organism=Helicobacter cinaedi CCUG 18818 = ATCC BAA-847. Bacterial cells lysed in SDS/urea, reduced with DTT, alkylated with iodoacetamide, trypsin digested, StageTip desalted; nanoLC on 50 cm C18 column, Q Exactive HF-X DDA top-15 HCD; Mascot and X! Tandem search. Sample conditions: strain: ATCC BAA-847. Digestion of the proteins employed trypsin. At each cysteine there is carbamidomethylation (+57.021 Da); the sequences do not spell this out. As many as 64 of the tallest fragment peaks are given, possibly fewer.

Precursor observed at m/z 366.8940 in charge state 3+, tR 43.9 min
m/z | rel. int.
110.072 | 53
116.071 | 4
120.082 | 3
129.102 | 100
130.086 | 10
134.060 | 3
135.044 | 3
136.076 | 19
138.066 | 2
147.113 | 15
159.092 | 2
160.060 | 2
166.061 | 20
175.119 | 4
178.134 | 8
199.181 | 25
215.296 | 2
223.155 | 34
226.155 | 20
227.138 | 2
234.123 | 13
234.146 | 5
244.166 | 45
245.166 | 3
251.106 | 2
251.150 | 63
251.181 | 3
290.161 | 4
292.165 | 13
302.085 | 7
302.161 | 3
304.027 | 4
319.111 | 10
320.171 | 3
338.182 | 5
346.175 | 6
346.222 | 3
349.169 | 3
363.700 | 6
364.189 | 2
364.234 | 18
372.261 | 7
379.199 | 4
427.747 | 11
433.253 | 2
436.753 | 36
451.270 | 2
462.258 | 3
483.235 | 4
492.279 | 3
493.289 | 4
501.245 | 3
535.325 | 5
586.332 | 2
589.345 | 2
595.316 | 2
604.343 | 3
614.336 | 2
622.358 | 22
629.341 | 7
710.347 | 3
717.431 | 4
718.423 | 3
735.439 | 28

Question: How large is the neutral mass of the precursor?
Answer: It is 1097.660 Da, since (m/z − 1.00728) × 3 gives that value.

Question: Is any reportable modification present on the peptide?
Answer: No, nothing to report.

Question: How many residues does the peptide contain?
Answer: It contains 9 residues.

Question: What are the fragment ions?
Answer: 147.113 = y1 +K, 244.166 = y2 +P, 372.261 = y3 +K, 535.325 = y4 +Y, 622.358 = y5 +S, 735.439 = y6 +L, 436.753 = y7(2+) +H, 493.289 = y8(2+) +I, 364.234 = b3 +LIH, 129.102 = y1-18, 130.086 = y1-17, 226.155 = y2-18, 227.138 = y2-17, 604.343 = y5-18, 717.431 = y6-18, 718.423 = y6-17, 427.747 = y7-18(2+), 346.222 = b3-18, 199.181 = a2, 223.155 = int(IH-28), 251.150 = int(IH), 292.165 = int(YK), 320.171 = int(HLS-18), 338.182 = int(HLS), 346.175 = int(LSY-18), 364.189 = int(LSY), 379.199 = int(SYK), 451.270 = int(IHLS), 492.279 = int(LSYK), 501.245 = int(HLSY), 110.072 = imm(H), 136.076 = imm(Y)

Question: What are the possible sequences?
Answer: LIHLSYKPK [0.99]

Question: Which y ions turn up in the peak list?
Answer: y1, y2, y3, y4, y5, y6, y7 and y8.

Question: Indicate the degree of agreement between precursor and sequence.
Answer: +0.4 ppm, based on a calculated m/z of 366.8938.

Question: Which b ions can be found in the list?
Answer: b3.